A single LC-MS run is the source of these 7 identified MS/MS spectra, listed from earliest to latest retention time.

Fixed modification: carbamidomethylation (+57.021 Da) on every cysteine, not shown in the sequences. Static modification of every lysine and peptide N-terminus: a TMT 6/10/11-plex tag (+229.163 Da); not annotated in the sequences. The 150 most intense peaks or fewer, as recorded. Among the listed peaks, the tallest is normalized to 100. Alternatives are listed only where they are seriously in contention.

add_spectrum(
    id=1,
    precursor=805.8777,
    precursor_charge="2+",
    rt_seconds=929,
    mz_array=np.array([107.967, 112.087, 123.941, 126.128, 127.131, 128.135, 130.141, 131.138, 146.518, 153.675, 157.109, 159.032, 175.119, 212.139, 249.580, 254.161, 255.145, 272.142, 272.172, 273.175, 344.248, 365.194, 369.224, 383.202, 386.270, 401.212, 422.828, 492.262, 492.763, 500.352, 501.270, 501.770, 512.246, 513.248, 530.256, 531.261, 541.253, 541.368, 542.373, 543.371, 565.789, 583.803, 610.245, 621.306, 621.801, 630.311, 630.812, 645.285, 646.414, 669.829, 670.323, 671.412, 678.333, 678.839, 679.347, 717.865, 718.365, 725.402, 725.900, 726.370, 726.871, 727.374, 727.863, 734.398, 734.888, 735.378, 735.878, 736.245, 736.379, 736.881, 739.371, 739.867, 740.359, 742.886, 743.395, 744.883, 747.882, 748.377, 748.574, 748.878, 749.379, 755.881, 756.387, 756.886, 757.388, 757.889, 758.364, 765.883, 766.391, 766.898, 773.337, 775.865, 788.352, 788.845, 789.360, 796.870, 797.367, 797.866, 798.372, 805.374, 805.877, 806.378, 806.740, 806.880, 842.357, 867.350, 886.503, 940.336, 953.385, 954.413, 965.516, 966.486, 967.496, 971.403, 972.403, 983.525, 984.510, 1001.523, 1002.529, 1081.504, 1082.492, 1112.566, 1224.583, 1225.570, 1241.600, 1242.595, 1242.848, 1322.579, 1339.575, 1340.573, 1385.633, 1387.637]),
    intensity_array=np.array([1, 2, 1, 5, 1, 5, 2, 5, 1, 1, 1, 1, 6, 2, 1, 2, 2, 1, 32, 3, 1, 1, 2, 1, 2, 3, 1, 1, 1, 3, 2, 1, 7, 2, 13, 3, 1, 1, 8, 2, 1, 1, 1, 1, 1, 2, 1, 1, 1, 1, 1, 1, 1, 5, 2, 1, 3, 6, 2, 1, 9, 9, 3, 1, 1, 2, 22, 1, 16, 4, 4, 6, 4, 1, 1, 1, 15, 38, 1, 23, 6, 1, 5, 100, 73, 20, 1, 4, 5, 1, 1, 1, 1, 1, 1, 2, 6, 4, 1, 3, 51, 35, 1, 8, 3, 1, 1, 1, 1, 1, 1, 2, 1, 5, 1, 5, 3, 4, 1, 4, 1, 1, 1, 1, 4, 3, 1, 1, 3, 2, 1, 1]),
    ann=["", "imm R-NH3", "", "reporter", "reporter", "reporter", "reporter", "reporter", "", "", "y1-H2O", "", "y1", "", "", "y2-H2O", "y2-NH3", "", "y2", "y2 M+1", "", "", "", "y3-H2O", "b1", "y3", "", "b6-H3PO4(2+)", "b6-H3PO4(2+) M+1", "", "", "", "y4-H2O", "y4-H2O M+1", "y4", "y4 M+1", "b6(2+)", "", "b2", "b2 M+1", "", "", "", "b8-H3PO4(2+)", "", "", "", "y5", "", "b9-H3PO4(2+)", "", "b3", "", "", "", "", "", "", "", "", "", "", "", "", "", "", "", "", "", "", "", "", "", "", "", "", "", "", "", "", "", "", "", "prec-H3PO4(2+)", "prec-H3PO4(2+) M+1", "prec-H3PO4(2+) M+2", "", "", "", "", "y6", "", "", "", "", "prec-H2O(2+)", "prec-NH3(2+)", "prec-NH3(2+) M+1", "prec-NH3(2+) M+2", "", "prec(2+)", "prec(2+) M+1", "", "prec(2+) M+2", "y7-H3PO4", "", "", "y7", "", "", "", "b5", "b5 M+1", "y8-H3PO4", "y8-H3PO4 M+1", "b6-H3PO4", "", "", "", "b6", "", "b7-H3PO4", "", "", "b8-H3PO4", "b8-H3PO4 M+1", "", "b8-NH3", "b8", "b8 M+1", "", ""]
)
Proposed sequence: RRES[+79.9663]QDEEPR (confidence 99%)

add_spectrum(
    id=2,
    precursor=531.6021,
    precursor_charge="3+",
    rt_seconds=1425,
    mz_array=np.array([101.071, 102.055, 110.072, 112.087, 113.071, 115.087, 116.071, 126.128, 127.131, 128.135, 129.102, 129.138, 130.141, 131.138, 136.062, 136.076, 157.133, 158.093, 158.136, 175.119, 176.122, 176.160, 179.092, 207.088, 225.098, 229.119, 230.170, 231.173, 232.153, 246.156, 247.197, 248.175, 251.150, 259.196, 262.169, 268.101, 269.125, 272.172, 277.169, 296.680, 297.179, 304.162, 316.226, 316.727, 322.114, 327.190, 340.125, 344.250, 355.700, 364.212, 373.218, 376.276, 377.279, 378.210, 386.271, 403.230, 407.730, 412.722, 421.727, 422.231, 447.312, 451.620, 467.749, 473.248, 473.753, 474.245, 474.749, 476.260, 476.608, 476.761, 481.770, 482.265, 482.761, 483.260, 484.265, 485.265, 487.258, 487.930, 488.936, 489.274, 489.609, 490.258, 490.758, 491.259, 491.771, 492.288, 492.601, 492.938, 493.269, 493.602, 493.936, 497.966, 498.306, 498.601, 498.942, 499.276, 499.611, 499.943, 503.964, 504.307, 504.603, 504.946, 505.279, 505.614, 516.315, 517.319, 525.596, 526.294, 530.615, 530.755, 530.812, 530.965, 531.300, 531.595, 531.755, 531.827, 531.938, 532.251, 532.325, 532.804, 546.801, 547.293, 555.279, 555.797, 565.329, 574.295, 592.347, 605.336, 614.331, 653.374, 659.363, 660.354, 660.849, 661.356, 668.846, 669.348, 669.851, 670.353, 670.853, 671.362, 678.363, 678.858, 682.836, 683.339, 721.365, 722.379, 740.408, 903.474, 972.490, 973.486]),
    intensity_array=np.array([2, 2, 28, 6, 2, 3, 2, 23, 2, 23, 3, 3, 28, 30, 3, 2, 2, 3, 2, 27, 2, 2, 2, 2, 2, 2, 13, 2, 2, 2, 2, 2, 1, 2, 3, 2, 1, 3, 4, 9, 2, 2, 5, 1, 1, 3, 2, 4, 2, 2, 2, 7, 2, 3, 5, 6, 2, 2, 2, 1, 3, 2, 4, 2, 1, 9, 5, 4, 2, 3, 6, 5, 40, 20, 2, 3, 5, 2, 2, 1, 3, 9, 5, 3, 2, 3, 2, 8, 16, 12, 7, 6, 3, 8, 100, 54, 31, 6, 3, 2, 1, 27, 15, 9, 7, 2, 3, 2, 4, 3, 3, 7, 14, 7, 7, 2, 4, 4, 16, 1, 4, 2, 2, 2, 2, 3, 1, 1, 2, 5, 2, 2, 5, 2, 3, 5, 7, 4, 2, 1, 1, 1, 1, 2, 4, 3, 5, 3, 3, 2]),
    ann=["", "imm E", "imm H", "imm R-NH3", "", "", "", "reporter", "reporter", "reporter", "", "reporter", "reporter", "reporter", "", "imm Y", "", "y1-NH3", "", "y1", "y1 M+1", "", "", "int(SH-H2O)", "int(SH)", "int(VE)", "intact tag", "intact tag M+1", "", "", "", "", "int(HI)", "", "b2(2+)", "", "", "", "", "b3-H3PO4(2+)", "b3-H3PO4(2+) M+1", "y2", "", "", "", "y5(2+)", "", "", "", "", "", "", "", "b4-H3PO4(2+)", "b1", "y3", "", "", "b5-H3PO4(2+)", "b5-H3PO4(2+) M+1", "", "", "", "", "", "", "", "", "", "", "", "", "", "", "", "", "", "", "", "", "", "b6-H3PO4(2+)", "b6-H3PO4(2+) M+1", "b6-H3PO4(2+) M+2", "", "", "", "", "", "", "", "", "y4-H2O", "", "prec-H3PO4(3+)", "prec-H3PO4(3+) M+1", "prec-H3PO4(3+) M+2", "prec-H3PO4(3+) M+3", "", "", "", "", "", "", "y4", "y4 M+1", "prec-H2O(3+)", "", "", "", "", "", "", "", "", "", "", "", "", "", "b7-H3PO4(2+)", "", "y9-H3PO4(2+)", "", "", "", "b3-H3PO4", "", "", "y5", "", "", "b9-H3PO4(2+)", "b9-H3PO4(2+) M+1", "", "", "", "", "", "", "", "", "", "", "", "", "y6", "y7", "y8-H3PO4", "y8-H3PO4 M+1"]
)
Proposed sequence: RHS[+79.9663]YSHIVER (confidence 99%)

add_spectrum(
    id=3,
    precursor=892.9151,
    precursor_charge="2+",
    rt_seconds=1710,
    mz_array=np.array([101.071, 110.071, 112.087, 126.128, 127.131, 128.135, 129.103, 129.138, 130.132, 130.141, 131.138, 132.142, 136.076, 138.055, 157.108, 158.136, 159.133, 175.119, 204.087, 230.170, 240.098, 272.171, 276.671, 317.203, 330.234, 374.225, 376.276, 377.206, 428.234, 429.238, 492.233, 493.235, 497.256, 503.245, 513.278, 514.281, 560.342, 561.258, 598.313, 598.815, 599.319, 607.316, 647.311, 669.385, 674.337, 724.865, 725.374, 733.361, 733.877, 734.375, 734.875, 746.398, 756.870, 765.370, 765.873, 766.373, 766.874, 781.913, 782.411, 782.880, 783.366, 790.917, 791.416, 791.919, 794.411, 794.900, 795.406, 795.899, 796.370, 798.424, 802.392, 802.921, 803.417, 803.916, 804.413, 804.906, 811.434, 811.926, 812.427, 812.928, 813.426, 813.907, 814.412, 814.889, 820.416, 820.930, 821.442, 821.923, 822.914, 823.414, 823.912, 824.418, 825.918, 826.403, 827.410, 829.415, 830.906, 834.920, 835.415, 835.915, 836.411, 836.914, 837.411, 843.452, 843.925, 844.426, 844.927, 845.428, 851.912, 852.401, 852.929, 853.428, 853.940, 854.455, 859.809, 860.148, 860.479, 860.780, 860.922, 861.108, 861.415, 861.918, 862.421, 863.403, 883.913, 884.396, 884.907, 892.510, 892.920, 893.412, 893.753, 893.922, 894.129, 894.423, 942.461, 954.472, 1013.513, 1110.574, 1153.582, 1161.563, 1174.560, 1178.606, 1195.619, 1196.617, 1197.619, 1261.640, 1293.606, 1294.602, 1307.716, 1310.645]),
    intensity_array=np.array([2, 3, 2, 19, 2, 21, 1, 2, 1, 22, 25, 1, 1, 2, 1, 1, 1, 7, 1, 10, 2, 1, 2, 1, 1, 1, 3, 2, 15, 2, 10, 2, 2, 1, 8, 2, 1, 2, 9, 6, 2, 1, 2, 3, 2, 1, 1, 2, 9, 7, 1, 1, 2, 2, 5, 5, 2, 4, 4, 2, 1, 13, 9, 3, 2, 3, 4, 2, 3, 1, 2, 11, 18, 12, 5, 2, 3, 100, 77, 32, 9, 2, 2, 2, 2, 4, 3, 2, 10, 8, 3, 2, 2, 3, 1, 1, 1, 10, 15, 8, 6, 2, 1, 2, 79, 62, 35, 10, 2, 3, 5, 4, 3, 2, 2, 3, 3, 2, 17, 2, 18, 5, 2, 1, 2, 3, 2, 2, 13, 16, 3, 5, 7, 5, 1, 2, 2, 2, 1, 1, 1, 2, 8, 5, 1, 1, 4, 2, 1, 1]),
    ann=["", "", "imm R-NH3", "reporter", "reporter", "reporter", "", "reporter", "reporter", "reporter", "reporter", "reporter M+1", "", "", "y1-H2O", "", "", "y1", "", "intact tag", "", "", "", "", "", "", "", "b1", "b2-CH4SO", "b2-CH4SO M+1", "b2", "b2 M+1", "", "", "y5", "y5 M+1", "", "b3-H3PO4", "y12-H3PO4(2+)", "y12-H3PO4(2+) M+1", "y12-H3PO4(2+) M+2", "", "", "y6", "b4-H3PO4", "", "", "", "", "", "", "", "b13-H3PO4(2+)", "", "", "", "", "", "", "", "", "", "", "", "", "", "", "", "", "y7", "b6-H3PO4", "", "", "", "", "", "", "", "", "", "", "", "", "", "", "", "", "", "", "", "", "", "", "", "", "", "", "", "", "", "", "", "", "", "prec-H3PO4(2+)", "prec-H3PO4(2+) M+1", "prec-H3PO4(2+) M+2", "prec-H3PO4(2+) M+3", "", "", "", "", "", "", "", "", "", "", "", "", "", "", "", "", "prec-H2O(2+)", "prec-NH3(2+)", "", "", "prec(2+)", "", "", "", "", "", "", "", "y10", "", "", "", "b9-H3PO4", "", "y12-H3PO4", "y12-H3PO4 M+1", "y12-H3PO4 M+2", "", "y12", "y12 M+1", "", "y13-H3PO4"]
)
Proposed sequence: M[+15.9949]DS[+79.9663]IAGSERPGPSR (confidence 90%); M[+15.9949]DSIAGS[+79.9663]ERPGPSR (confidence 10%)
Localization is not certain.

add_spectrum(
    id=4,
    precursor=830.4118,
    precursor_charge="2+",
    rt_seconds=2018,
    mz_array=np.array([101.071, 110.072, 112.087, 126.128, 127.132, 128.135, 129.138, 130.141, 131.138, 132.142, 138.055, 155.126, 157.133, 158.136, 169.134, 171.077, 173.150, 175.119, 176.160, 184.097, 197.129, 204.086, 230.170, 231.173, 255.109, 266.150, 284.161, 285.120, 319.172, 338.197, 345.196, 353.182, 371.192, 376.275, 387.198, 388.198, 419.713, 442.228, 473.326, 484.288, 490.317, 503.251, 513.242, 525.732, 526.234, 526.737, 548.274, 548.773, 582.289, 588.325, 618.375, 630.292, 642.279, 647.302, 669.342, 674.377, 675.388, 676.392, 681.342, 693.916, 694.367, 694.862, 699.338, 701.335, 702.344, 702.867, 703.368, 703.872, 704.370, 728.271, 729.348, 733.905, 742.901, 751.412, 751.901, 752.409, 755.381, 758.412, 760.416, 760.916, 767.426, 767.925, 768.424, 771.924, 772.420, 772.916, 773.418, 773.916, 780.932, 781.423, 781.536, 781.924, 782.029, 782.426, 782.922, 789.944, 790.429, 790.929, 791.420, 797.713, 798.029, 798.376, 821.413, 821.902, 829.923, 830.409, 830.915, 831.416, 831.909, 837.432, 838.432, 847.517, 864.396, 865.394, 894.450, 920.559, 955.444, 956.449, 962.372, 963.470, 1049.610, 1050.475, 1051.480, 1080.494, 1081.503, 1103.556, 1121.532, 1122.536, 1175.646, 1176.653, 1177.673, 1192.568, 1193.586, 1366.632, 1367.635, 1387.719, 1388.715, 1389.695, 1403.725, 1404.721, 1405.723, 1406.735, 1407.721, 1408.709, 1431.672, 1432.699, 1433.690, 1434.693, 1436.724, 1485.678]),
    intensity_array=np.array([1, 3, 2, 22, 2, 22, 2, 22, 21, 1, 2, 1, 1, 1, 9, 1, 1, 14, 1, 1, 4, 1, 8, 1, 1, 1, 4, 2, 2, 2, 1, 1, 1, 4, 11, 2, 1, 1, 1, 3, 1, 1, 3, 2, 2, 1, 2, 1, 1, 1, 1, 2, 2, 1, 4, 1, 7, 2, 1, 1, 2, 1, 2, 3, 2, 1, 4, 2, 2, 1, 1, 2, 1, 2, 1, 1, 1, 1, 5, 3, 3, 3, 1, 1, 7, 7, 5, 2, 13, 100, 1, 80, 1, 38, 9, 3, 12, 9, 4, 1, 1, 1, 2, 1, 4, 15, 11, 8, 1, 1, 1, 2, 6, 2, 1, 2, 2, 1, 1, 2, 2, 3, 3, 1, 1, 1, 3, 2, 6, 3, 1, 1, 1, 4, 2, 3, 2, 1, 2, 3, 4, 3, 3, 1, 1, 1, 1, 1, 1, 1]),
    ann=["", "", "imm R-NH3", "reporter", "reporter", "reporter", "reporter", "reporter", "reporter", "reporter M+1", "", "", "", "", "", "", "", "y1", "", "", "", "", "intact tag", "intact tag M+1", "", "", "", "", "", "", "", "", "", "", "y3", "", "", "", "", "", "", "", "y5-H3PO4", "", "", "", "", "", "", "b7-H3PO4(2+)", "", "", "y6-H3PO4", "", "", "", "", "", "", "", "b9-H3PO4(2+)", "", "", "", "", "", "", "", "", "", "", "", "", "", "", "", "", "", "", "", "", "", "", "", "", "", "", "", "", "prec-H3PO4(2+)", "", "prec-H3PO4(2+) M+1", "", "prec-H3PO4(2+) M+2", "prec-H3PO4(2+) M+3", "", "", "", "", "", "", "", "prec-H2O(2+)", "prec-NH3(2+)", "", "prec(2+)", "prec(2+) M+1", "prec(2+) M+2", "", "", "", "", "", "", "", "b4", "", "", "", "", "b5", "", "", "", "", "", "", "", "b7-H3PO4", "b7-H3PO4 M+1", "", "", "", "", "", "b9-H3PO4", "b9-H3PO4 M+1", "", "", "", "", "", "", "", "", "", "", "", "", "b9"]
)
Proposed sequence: GFKEEGS[+79.9663]PDR (confidence 90%)

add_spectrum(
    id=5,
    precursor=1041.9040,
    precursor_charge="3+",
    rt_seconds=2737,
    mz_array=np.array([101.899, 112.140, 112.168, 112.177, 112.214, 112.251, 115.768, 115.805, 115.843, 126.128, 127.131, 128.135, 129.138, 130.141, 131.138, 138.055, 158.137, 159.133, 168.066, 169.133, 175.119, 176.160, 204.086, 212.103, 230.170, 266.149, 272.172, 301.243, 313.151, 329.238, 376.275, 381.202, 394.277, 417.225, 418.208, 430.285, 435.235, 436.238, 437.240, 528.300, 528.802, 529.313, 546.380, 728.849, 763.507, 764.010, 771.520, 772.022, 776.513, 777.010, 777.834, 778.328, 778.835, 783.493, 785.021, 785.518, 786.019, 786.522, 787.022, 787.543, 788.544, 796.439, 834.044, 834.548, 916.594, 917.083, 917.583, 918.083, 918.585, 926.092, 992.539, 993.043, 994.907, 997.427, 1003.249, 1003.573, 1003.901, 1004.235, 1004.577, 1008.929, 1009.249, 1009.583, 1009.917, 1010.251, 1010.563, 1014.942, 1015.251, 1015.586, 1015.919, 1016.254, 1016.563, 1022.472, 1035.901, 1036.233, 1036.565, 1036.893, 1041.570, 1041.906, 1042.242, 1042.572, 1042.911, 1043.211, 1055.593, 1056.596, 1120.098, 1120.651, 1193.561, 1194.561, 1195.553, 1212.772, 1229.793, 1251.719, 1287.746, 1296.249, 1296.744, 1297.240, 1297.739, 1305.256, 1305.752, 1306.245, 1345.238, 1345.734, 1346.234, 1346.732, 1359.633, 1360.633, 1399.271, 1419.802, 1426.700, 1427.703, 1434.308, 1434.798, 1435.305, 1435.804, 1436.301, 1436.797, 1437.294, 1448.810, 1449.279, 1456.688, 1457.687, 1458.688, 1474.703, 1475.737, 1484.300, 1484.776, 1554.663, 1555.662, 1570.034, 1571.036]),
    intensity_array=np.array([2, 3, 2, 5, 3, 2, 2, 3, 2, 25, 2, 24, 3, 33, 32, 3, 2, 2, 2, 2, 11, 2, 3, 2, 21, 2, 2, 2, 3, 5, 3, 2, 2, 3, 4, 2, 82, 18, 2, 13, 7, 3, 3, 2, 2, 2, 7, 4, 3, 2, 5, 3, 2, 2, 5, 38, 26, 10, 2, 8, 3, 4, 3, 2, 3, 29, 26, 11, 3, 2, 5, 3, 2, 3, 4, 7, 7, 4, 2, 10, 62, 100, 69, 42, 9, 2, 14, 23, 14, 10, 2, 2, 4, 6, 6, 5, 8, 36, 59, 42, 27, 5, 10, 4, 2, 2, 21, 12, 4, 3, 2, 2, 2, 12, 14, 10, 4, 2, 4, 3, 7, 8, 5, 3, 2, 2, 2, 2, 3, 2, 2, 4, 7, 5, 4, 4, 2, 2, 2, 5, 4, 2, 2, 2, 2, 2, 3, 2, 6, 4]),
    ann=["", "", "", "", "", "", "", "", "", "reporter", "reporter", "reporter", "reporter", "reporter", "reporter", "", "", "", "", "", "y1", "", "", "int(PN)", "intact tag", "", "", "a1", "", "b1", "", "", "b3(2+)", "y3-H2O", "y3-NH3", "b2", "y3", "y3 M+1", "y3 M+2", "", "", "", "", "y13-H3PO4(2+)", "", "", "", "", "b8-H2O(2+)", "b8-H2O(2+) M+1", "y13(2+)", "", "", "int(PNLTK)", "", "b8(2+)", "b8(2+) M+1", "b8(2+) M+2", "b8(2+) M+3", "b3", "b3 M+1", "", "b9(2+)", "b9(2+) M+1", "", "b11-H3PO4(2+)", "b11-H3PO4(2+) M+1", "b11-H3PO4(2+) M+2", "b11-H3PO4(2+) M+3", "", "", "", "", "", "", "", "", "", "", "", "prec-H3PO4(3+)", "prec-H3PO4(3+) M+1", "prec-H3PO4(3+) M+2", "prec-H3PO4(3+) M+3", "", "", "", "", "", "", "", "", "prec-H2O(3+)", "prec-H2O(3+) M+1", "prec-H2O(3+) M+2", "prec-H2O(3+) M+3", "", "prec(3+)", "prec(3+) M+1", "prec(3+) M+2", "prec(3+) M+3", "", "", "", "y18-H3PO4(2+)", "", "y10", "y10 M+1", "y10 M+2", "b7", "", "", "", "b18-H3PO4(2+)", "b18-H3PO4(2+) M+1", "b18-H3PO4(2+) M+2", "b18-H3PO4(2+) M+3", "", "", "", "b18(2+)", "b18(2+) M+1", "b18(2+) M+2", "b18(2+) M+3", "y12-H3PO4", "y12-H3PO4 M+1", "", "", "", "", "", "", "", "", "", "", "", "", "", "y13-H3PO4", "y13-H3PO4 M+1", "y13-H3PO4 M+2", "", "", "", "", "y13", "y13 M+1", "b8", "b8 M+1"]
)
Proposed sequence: VTKPNLTKPPS[+79.9663]PVTCVSDPYR (confidence 99%)

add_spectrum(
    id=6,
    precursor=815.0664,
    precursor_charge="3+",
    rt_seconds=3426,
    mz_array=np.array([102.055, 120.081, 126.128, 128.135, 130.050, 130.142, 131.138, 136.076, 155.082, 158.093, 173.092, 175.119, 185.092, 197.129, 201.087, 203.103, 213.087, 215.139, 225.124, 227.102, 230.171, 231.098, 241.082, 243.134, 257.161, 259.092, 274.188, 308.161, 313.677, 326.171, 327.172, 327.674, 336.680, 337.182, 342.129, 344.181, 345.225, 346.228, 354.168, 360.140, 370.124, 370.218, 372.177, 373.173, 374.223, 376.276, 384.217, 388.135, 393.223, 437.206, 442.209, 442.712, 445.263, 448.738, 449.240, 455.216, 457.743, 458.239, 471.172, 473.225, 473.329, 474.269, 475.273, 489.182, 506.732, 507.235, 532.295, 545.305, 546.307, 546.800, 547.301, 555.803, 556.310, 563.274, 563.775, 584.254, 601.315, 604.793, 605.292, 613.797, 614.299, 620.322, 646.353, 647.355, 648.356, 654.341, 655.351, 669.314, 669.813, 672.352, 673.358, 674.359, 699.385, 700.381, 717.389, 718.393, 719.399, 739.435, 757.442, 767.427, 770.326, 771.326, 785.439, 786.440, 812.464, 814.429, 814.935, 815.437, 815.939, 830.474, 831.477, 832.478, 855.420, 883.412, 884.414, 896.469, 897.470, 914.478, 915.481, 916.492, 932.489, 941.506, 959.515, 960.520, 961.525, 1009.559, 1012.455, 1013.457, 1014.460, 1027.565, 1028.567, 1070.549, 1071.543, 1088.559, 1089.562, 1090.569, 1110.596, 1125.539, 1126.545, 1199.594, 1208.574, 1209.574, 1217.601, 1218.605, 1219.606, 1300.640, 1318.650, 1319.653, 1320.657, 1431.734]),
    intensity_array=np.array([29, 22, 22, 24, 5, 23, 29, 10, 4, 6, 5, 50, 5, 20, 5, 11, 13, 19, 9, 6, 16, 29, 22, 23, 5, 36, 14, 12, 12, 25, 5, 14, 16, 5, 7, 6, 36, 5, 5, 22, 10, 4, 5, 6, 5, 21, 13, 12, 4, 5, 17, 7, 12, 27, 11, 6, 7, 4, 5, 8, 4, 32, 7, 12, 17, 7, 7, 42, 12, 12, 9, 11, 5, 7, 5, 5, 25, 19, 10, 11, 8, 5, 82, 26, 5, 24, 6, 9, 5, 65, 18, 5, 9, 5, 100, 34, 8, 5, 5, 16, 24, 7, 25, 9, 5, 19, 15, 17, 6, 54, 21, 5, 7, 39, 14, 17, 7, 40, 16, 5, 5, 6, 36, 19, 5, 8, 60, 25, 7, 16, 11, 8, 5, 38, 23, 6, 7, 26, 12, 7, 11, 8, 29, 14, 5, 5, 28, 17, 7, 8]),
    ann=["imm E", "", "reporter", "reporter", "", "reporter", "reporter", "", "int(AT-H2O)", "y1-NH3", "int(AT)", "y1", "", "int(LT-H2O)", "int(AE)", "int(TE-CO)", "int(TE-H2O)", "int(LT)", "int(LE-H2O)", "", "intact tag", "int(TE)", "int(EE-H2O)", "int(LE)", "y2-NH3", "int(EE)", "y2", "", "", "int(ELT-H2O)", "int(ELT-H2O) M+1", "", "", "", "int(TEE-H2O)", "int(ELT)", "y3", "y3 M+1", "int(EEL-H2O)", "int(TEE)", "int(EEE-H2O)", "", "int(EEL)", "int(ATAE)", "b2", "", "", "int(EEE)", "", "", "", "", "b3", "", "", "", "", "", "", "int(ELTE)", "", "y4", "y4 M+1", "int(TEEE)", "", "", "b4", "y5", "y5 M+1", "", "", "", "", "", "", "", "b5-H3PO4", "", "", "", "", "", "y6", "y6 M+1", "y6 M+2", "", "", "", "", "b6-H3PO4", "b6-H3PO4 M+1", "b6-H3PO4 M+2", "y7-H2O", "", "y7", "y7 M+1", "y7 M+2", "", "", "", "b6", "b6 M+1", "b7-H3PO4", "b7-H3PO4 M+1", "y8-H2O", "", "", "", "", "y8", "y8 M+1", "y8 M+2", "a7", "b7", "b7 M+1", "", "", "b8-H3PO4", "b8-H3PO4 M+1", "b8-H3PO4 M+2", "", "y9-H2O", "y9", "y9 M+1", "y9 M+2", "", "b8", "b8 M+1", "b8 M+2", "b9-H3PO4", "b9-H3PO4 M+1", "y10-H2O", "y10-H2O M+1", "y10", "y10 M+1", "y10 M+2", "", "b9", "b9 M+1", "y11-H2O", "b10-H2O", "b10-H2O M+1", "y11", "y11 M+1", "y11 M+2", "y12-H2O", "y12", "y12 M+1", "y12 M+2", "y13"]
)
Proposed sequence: GSASS[+79.9663]ALELTEEELATAEAVR (confidence 90%); GSAS[+79.9663]SALELTEEELATAEAVR (confidence 10%)
Localization is not certain.

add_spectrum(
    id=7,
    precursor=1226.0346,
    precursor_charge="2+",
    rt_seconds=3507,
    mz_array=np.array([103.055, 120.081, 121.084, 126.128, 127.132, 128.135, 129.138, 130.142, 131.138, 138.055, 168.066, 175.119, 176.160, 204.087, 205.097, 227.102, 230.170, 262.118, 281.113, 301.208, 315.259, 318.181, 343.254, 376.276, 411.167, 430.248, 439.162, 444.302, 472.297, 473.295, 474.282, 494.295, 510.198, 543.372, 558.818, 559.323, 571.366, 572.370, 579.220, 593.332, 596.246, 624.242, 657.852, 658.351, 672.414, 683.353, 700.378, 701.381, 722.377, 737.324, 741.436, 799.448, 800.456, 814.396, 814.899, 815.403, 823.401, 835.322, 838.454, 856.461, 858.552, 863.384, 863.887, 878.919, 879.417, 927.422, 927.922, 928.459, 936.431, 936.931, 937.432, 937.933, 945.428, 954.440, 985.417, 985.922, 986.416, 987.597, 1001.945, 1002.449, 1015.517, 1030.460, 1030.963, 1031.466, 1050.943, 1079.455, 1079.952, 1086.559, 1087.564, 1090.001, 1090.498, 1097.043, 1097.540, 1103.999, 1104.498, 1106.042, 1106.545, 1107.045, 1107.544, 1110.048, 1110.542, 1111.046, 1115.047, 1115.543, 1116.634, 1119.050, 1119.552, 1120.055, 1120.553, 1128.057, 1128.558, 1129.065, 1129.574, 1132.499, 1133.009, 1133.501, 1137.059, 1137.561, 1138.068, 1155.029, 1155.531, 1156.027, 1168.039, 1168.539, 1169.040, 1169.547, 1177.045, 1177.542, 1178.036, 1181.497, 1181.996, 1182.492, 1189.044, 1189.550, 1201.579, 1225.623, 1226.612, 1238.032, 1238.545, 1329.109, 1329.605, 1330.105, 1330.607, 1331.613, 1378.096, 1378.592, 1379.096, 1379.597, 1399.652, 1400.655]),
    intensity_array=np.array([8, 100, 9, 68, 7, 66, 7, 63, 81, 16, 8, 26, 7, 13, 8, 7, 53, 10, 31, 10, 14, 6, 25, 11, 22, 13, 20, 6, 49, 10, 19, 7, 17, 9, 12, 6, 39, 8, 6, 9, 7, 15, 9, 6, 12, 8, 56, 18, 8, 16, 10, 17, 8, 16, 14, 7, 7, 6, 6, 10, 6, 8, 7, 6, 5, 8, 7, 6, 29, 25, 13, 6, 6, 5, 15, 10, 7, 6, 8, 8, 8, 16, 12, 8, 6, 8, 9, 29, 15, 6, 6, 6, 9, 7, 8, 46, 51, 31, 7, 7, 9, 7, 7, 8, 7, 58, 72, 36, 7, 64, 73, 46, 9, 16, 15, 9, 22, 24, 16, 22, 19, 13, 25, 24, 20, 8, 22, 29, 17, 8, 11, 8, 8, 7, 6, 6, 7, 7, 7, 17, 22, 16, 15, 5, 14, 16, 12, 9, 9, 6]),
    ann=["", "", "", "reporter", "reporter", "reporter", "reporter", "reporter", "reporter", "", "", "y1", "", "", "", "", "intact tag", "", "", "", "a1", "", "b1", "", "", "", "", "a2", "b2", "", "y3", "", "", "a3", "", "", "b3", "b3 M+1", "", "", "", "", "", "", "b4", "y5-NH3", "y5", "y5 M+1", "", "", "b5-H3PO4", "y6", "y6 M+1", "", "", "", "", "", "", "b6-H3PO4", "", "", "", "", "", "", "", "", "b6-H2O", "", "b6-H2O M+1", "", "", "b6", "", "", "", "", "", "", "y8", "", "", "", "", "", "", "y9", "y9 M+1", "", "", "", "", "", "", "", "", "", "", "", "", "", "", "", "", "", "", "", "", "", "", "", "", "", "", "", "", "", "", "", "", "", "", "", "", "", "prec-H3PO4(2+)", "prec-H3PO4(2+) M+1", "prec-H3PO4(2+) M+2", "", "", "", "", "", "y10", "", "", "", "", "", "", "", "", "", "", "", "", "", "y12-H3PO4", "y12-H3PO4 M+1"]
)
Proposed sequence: LEVTS[+79.9663]DS[+79.9663]EDASEVPEWLR (confidence 95%)

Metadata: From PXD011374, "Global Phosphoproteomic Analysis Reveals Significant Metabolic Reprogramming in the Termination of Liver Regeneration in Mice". Organism(s): Mus musculus. Experimental condition: material: liver; extract: phosphopeptides (IMAC enrichment). The digestion used trypsin. How were the spectra acquired? On Q Exactive Plus, using HCD.